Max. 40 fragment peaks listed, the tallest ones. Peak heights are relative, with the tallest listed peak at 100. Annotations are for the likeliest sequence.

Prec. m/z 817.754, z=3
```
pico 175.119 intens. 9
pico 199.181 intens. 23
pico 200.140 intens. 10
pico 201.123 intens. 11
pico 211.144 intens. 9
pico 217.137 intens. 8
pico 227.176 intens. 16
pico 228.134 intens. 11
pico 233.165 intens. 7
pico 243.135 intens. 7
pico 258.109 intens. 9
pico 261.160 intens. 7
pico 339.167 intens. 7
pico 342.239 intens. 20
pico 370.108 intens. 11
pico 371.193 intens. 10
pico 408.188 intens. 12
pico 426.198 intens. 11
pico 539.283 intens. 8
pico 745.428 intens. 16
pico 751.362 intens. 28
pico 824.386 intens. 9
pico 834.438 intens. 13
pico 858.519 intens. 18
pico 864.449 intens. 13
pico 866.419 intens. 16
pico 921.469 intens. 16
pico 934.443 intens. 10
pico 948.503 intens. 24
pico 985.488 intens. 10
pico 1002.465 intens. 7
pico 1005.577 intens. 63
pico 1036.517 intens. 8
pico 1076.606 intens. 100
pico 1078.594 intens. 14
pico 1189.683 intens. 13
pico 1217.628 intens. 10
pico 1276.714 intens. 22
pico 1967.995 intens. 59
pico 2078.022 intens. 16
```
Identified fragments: y_6 at 751.36; y_7 at 864.45; y_8 at 921.47; y_17 at 1968.00; b_2 at 227.18; y_18-H2O at 2078.02; b_8-H2O at 834.44; a_2 at 199.18; int. LEQ at 371.19
ID: LLEQPVGDWLEHIGLPQYESK
Chance of being right: 90%
Also possible: n/a
Calculated monoisotopic mass: 2450.2482 Da
Bond coverage: 5 of 20
Source protein: Ankyrin repeat and SAM domain-containing protein 1A isoform X1 (LOC101885863, A0AC58IN81)
Position in protein: 688-708
Observed mass: 2450.240 Da
Residues the ladder does not order: E3-Q4, P5-I13, P16-K21

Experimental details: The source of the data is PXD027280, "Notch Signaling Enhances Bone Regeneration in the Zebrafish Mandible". The material is from Danio rerio. Digestion: trypsin. Note that the instrument was Q Exactive HF. Charge deconvolution was applied to those fragments whose charge was readable.